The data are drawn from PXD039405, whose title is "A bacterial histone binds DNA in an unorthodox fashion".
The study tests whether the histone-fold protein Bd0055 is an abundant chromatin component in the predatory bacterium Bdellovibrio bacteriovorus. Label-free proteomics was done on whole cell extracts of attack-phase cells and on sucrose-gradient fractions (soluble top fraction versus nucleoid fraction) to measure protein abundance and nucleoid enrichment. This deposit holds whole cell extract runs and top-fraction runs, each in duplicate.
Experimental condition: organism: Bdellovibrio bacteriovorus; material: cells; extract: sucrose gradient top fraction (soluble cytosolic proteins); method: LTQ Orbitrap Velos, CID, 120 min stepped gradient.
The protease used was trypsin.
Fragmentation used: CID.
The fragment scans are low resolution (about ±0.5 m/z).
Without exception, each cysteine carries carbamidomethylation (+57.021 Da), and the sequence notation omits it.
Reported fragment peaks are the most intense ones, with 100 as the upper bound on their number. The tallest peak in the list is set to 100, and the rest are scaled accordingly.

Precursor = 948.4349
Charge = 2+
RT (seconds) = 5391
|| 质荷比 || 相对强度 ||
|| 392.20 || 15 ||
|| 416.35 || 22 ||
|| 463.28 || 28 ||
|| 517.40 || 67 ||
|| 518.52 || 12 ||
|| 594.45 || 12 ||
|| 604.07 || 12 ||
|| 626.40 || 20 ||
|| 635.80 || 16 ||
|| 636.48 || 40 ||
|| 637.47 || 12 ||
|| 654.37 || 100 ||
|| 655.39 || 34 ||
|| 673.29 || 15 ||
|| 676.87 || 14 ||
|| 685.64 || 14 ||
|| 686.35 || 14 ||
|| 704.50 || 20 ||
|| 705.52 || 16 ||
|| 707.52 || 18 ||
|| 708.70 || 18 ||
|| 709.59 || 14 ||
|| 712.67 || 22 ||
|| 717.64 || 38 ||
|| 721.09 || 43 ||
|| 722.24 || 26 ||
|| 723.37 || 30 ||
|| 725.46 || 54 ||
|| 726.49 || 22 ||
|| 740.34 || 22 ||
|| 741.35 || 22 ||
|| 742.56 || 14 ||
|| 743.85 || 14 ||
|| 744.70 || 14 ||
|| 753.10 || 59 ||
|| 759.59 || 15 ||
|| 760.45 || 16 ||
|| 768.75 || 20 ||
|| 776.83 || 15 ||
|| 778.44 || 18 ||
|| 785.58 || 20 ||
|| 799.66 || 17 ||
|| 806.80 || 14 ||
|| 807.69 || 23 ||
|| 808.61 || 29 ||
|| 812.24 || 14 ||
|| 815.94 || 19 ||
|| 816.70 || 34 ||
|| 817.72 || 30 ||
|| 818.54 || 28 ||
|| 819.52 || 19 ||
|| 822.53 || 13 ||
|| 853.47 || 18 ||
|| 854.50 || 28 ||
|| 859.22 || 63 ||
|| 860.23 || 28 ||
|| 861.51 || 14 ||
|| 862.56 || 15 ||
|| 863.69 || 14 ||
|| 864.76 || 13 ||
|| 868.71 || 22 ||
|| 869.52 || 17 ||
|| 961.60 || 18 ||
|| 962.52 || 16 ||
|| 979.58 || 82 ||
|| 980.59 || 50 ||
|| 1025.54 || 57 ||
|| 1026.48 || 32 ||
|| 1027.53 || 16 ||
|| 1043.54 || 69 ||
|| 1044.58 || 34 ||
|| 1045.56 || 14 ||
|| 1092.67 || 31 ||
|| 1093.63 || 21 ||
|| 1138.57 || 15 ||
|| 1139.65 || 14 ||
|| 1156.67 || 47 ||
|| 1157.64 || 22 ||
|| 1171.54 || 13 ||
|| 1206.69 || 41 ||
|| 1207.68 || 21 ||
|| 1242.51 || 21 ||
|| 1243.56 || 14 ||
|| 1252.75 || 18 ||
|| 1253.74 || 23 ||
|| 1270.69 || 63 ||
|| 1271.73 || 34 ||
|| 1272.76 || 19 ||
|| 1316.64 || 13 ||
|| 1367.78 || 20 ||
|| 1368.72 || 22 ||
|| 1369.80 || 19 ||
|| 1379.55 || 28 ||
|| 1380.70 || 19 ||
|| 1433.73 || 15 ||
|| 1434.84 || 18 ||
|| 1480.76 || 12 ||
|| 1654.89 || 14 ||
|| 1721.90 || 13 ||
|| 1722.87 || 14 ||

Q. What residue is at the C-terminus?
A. Arginine, i.e. R.

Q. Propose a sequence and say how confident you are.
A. DFEAYNLM(+15.99)GNAHTLQR - 0.99

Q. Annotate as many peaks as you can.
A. 416.35: y3, 517.40: y4, 654.37: y5, 725.46: y6, 1043.54: y9, 1156.67: y10, 1270.69: y11, 1433.73: y12, 717.64: y12++, 753.10: y13++, 392.20: b3, 463.28: b4, 626.40: b5, 740.34: b6, 853.47: b7, 1171.54: b10, 1242.51: b11, 1379.55: b12, 1480.76: b13, 1721.90: b15, 723.37: b6-NH3, 518.52: y4 M+1, 655.39: y5 M+1, 726.49: y6 M+1, 1044.58: y9 M+1, 1157.64: y10 M+1, 1243.56: b11 M+1, 1271.73: y11 M+1, 1380.70: b12 M+1, 1722.87: b15 M+1

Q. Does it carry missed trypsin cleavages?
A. No missed sites.

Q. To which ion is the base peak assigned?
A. The m/z 654.37 peak is y5, meaning the last 5 residues (HTLQR), charge 1+.